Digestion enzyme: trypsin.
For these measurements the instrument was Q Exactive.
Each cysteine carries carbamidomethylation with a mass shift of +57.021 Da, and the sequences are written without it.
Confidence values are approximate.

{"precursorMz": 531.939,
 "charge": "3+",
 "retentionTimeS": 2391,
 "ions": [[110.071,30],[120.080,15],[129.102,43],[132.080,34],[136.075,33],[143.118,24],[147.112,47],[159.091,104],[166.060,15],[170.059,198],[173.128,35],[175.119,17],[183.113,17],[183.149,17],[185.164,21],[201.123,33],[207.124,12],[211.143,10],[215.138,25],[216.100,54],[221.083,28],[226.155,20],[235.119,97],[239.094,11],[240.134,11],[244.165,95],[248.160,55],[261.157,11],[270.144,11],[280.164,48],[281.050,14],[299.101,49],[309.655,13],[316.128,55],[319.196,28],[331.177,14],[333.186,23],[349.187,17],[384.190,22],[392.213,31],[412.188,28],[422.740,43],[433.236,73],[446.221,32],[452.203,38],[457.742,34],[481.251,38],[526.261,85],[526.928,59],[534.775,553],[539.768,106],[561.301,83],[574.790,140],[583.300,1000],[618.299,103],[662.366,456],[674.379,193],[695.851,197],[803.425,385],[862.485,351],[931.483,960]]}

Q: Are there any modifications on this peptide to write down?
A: No, nothing to report.

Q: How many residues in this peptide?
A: 13 amino acid residues.

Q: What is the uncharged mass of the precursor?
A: 1592.795 Da, calculated as (m/z − 1.00728) × 3.

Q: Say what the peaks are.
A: 147.112: y1+ +K, 248.160: y2+ +T, 319.196: y3+ +A, 433.236: y4+ +N, 561.301: y5+ +Q, 674.379: y6+ +I, 803.425: y7+ +E, 931.483: y8+ +Q, 534.775: y9++ +H, 583.300: y10++ +P, 316.128: b2+ +WE, 526.261: b4+ +IP, 129.102: y1-H2O+, 574.790: y10-NH3++, 695.851: y12-NH3++, 452.203: b7-NH3++, 183.149: internal-IP-CO, 207.124: internal-PH-CO, 211.143: internal-IP, 235.119: internal-PH, 110.071: Imm-H, 159.091: Imm-W

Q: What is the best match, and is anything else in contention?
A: {"WEIPHQEIQNATK": "99%"}

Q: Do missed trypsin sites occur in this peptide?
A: Zero.

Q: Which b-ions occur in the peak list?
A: b2 and b4.

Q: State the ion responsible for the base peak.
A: m/z 583.300 is labelled y10++, which refers to the last 10 residues (PHQEIQNATK), charge 2+.

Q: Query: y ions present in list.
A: y1, y2, y3, y4, y5, y6, y7, y8, y9 and y10.